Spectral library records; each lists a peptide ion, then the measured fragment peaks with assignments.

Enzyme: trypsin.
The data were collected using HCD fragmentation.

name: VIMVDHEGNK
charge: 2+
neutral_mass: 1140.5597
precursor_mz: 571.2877
moz: [157.134,129.102,185.129,956.403,147.113,110.071,185.165,741.427,929.418,978.415,756.322,1042.409,955.392,227.280,159.113,173.093,175.119,130.087,434.214,798.379,826.341,679.303,670.365,217.083,885.365,102.055,201.087,173.129,101.071,699.307,261.156,189.087,187.108,762.342,230.078,244.130,136.076,104.053,256.165,755.324,213.160,584.280,465.212,891.384,171.077,156.077,685.285,543.281,127.087,240.134,599.324,169.097,272.125,564.279,175.087,529.346,546.269,960.406,606.283,225.099,155.082,278.154,404.251,705.829]
int: [100,70,49,45,41,41,36,35,28,23,23,22,22,21,21,21,21,19,19,18,17,16,16,16,15,15,14,13,13,13,12,12,12,11,11,11,11,11,11,10,10,10,10,10,9,9,9,8,8,8,8,8,8,8,8,8,8,7,7,7,7,7,7,6]
ann: [null,"y1-H2O",null,null,"y1","Imm-H","a2",null,"y8",null,null,null,null,null,null,null,null,"y1-NH3",null,"y7",null,null,null,null,null,"Imm-E",null,null,null,"y6","y2",null,null,null,null,"y2-NH3",null,"Imm-M",null,null,"b2","y5","y8++",null,null,null,null,null,null,null,null,null,null,null,null,null,null,null,null,null,null,null,null,null]
Probability: 0.99

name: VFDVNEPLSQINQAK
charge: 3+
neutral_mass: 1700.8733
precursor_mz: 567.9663
moz: [120.081,788.426,219.149,460.252,573.336,362.171,110.071,183.149,704.326,216.098,998.565,244.093,102.055,187.108,101.071,166.087,136.076,329.182,443.225,343.162,226.082,218.150,129.102,901.508,605.257,329.145,247.145,701.394,243.109,173.129,214.119,356.193,215.103,147.113,263.103,104.053,684.368,1153.434,201.124,341.147,499.785,211.145,227.271,458.187,105.066,175.119,328.199,346.208,461.245,575.282,185.165,323.135,687.300,277.119,476.213,1022.394,980.555,426.235,342.196,433.246,130.086,298.176,557.258,169.134]
int: [100,74,51,45,41,31,30,30,28,26,25,23,22,22,22,19,18,18,17,17,16,15,15,14,14,14,14,13,13,13,13,12,12,12,12,12,11,11,11,11,10,10,10,10,9,8,8,8,8,8,8,8,8,7,7,7,7,7,6,6,6,6,6,6]
ann: ["Imm-F","y7","a2","y4","y5","b3",null,"PL-CO internal","b6","SQ internal","y9","NE internal","Imm-E","DV-CO internal","Imm-Q",null,null,"y3-NH3","b4-H2O","VNE internal","NE-H2O internal","y2","y1-H2O","y8",null,"DVN internal","b2","y6","NQ internal",null,"VN internal","QIN internal","DV internal","y1","FD internal",null,"y6-NH3",null,"y2-NH3","NEP internal","y9++","PL internal",null,"DVNE internal",null,null,"y3-H2O","y3","b4","b5",null,"NEP-H2O internal","b6-NH3",null,"FDVN internal",null,"y9-H2O","PLSQ internal",null,"a4","y1-NH3","PLS internal",null,null]
Probability: 0.99